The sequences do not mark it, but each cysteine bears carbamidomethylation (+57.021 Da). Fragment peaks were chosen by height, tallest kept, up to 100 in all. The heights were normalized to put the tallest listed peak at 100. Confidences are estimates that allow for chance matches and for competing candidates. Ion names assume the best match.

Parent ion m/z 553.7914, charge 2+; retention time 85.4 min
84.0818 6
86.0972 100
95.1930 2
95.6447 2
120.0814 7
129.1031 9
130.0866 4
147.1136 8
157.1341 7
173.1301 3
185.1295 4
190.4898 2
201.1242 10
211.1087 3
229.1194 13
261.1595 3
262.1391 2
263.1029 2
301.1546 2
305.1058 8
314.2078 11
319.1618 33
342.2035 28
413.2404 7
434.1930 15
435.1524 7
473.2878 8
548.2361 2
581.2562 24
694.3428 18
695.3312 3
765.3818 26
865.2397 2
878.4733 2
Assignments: y1 147.1136; y2 262.1391; y3 319.1618; y4 434.1930; y5 581.2562; y6 694.3428; y7 765.3818; y8 878.4733; b2 229.1194; b3 342.2035; b4 413.2404; y1-H2O 129.1031; y1-NH3 130.0866; y3-H2O 301.1546; b2-H2O 211.1087; a2 201.1242; a3 314.2078; int(LA-CO) 157.1341; int(LA) 185.1295; int(IF) 261.1595; int(FD) 263.1029; int(FDGD) 435.1524; immonium K-NH3 84.0818; immonium L/I 86.0972; immonium F 120.0814
Plausible peptides:
- (fo)-SLLAIFDGDK	0.80
- S(fo)LLAIFDGDK	0.10
Too few site-determining ions to place the modification firmly.
From protein: Adenylate kinase (ADK1, A0A8S9A1C4)
Position in protein: 248-257
Protein's organism: Sordaria macrospora
Measured neutral mass: 1105.568 Da

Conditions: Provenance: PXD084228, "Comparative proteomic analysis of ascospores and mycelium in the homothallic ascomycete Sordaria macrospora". The material is from Sordaria macrospora. Digestion protease: trypsin. Note that the data were acquired on Q Exactive HF with HCD fragmentation.